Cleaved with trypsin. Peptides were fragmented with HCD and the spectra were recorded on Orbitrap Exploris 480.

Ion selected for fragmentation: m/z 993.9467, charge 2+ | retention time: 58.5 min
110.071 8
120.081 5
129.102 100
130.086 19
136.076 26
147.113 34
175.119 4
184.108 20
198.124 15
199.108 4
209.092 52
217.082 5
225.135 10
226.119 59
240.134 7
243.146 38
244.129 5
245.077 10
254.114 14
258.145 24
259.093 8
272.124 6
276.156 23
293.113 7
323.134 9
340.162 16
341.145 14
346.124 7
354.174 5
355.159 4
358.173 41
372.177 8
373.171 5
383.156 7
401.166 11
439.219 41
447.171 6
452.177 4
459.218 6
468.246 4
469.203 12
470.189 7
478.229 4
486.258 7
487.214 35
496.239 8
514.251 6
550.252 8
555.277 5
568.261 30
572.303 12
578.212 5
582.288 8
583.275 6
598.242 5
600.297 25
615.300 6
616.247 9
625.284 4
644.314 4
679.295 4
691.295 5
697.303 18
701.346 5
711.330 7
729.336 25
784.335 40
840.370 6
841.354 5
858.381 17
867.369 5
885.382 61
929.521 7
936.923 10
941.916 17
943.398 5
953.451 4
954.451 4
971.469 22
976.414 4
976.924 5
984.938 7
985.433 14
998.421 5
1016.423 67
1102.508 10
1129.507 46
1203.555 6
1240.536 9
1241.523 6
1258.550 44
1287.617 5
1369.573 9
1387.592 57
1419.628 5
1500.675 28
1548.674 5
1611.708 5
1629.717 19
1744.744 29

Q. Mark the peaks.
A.
| m/z | ion |
|---|---|
| 129.102 | y1-18 |
| 130.086 | y1-17 |
| 136.076 | Y immonium |
| 147.113 | y1 |
| 217.082 | int. SE |
| 225.135 | b2-18 |
| 226.119 | b2-17 |
| 243.146 | b2 |
| 244.129 | int. KD |
| 245.077 | int. DE |
| 258.145 | y2-18 |
| 259.093 | int. EE |
| 276.156 | y2 |
| 293.113 | int. EY |
| 340.162 | b3-18 |
| 341.145 | b3-17 |
| 346.124 | int. SEE |
| 355.159 | int. KDE-18 |
| 358.173 | b3 |
| 372.177 | int. ELE |
| 373.171 | int. KDE |
| 439.219 | y3 |
| 447.171 | int. TSEE |
| 459.218 | a4 |
| 469.203 | b4-18 |
| 470.189 | b4-17 |
| 486.258 | int. KDEL |
| 487.214 | b4 |
| 550.252 | y4-18 |
| 568.261 | y4 |
| 572.303 | a5 |
| 582.288 | b5-18 |
| 583.275 | b5-17 |
| 600.297 | b5 |
| 679.295 | y5-18 |
| 697.303 | y5 |
| 701.346 | a6 |
| 711.330 | b6-18 |
| 729.336 | b6 |
| 784.335 | y6 |
| 840.370 | b7-18 |
| 841.354 | b7-17 |
| 858.381 | b7 |
| 867.369 | y7-18 |
| 885.382 | y7 |
| 936.923 | y15^2 |
| 953.451 | b8-18 |
| 954.451 | b8-18 iso1 |
| 971.469 | b8 |
| 984.938 | parent-18^2 |
| 985.433 | parent-17^2 |
| 998.421 | y8-18 |
| 1016.423 | y8 |
| 1102.508 | b9 |
| 1129.507 | y9 |
| 1203.555 | b10 |
| 1240.536 | y10-18 |
| 1241.523 | y10-17 |
| 1258.550 | y10 |
| 1369.573 | y11-18 |
| 1387.592 | y11 |
| 1419.628 | b12 |
| 1500.675 | y12 |
| 1548.674 | b13 |
| 1611.708 | y13-18 |
| 1629.717 | y13 |
| 1744.744 | y14 |

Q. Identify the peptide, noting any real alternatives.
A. NKDELEELMTSEEYEK
How sure: confident, 99%

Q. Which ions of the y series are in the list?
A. y1, y2, y3, y4, y5, y6, y7, y8, y9, y10, y11, y12, y13, y14 and y15.

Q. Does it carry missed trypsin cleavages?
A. Missed sites: 1, after K2.